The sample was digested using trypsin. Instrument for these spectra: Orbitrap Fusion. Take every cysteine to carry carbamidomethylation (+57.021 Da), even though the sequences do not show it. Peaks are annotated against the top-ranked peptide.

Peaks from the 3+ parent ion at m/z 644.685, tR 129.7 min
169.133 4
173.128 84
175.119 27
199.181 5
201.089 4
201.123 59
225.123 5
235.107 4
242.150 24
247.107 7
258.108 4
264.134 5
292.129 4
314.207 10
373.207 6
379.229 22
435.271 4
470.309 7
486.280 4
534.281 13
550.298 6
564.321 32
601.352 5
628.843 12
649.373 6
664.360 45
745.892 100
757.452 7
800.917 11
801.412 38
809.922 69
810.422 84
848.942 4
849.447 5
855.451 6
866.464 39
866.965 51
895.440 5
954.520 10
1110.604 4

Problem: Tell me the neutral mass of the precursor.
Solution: Mass (neutral) 1931.033 Da, computed as (m/z − 1.00728) × 3.

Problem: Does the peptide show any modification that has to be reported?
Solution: No modification to report.

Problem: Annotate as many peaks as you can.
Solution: 175.12 = y1 | 470.31 = y4 | 601.35 = y5 | 757.45 = y6 | 379.23 = y6^2+ | 486.28 = y8^2+ | 564.32 = y10^2+ | 628.84 = y11^2+ | 664.36 = y12^2+ | 745.89 = y13^2+ | 809.92 = y14^2+ | 866.46 = y15^2+ | 201.12 = b2 | 314.21 = b3 | 855.45 = y7-NH3 | 954.52 = y8-NH3 | 1110.60 = y10-NH3 | 800.92 = y14-H2O^2+ | 801.41 = y14-NH3^2+ | 173.13 = a2 | 201.09 = int. AE | 235.11 = int. YA | 242.15 = int. IQ | 258.11 = int. AEG | 264.13 = int. QY-CO | 292.13 = int. QY | 810.42 = y14^2+ M+1 | 866.97 = y15^2+ M+1

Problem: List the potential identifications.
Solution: {"SLIQYAEGVVDRMPVVR": "almost certain"}